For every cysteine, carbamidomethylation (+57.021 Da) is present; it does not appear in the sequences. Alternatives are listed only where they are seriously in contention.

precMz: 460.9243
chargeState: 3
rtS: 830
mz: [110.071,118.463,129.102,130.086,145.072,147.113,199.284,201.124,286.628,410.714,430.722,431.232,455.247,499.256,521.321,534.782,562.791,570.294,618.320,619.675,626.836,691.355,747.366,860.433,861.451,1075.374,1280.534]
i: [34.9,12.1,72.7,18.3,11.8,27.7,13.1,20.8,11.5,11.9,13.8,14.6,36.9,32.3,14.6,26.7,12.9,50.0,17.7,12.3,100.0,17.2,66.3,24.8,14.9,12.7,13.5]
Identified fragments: imm. H = 110.071, y1-H2O = 129.102, y1-NH3 = 130.086, y1 = 147.113, y7++ = 430.722, prec-NH3+++ = 455.247, y8++ = 499.256, b5 = 521.321, y9++ = 534.782, y10++ = 570.294, y5 = 618.320, y11++ = 626.836, y6 = 747.366, y7 = 860.433
Possible sequences:
1. KLAAHLEEERGK, probability 99%
PTMs: none
Error: -0.8 ppm
Cleavages seen: 8 of 11
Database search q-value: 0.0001
Species: Mus musculus
Neutral mass: 1379.751 Da
Order not shown by the fragments: E8-G11

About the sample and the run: Species listed for the study: Homo sapiens and Mus musculus. Conditions of this sample: strain: C57BL/6; material: cerebellum; genotype: wild type; extract: whole tissue lysate (8 M urea); method: Orbitrap Exploris 480. Protease for the digest: trypsin. Spectra were acquired by HCD fragmentation.